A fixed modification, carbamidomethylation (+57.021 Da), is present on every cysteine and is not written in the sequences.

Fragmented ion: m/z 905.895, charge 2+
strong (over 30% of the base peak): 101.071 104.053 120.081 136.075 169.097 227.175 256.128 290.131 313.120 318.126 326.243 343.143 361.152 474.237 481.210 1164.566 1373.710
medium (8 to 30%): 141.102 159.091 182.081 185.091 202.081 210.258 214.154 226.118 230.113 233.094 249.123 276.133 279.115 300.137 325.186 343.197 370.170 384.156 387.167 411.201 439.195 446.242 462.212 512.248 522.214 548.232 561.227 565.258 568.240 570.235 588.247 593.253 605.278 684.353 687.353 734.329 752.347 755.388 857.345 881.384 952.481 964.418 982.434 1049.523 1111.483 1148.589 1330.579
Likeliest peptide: MTQIMFETFNSPAMY (0.99)
PTMs: none; Calculated mass: 1809.7776 Da; Explained intensity: 66%; Bonds covered: 12 of 14; Residues the ladder does not order: M1-T2, F9-N10
What each peak is:
182.081,y1
313.120,y2
384.156,y3
481.210,y4
568.240,y5
233.094,b2
361.152,b3
474.237,b4
605.278,b5
752.347,b6
881.384,b7
982.434,b8
1330.579,b11
343.143,b3-H2O
588.247,b5-NH3
734.329,b6-H2O
964.418,b8-H2O
1111.483,b9-H2O
446.242,a4
141.102,internal-PA-CO
169.097,internal-PA
185.091,internal-SP
202.081,internal-NS
230.113,internal-TQ
249.123,internal-TF
256.128,internal-SPA
279.115,internal-MF
300.137,internal-PAM
325.186,internal-TQI-H2O
343.197,internal-TQI
370.170,internal-NSPA
387.167,internal-SPAM
101.071,immonium Q
104.053,immonium M
120.081,immonium F
136.075,immonium Y

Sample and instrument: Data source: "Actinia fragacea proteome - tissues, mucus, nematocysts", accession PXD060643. The sample was sourced from Actinia fragacea. The sample: material: nematocysts; extract: SDT buffer protein extract, trypsin digest. The digesting enzyme was trypsin. The instrument used was Q Exactive HF.